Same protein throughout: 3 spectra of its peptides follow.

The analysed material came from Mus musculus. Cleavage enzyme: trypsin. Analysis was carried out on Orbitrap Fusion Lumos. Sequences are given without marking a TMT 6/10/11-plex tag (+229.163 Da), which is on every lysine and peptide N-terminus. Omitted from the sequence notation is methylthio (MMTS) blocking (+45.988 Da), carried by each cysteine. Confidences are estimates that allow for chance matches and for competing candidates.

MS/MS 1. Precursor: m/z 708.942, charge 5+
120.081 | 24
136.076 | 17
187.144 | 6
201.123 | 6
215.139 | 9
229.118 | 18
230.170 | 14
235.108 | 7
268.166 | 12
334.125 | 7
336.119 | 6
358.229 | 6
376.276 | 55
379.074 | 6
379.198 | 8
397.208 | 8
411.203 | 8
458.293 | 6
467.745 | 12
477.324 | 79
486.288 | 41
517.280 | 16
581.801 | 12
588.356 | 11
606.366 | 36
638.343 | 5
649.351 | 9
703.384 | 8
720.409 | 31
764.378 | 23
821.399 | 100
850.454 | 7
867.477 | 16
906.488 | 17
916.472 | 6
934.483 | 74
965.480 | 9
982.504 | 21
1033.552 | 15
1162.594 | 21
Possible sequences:
1. AGQYDGLVELATICALCNDSSLDFNETK - 0.99
What each peak is:
120.081	F immonium
136.076	Y immonium
187.144	internal TI-28
201.123	internal SL
215.139	internal TI
229.118	internal VE
230.170	whole tag
334.125	internal ICA
336.119	internal YDG
358.229	b(2)
376.276	y(1)
379.074	internal CND
458.293	a(3)
477.324	y(2)
486.288	b(3)
588.356	y(3)-18
606.366	y(3)
649.351	b(4)
703.384	y(4)-17
720.409	y(4)
764.378	b(5)
821.399	b(6)
850.454	y(5)-17
867.477	y(5)
906.488	a(7)
916.472	b(7)-18
934.483	b(7)
965.480	y(6)-17
982.504	y(6)
1033.552	b(8)
1162.594	b(9)

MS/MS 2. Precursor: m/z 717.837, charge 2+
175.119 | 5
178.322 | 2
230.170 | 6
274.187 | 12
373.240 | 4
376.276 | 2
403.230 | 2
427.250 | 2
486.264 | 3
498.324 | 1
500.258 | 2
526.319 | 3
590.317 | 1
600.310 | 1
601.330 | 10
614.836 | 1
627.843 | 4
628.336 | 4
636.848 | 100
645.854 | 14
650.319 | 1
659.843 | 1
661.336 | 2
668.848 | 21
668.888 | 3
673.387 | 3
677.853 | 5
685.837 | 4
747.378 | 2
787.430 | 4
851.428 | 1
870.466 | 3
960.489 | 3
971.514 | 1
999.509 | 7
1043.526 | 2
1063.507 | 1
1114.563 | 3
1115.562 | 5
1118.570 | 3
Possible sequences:
1. M(ox)NVFNT(ph)EVR - 0.99
What each peak is:
175.119	y(1)
230.170	whole tag
274.187	y(2)
403.230	y(3)
427.250	b(2)-64
486.264	y(4)-98
526.319	b(3)-64
590.317	b(3)
600.310	y(5)-98
668.848	precursor-98^2
673.387	b(4)-64
685.837	precursor-64^2
747.378	y(6)-98
787.430	b(5)-64
851.428	b(5)
960.489	y(8)-98
1063.507	b(7)-98

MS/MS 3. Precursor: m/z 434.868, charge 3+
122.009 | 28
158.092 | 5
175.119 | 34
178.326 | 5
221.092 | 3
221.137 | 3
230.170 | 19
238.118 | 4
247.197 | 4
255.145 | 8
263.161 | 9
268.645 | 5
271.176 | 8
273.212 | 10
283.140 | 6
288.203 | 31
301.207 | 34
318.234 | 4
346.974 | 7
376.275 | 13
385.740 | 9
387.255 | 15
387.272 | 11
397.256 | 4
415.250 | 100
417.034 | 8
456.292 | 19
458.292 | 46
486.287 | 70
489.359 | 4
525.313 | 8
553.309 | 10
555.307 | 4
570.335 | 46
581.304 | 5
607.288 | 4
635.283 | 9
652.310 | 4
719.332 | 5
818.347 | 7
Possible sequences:
1. ANACNS(ph)VIR - 0.99
What each peak is:
158.092	y(1)-17
175.119	y(1)
230.170	whole tag
271.176	y(2)-17
273.212	a(1)
288.203	y(2)
301.207	b(1)
387.255	a(2)
387.272	y(3)
415.250	b(2)
456.292	y(4)-98
458.292	a(3)
486.287	b(3)
570.335	y(5)-98
607.288	a(4)
635.283	b(4)
719.332	y(6)-98
818.347	b(6)-98

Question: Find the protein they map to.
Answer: Sarcoplasmic/endoplasmic reticulum calcium ATPase 1 (Atp2a1, Q8R429).

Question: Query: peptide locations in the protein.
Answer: AGQYDGLVELATICALCNDSSLDFNETK (404-431), MNVFNTEVR (452-460), ANACNSVIR (468-476).

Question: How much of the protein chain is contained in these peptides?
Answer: Together they cover 46 out of 994 residues (5%).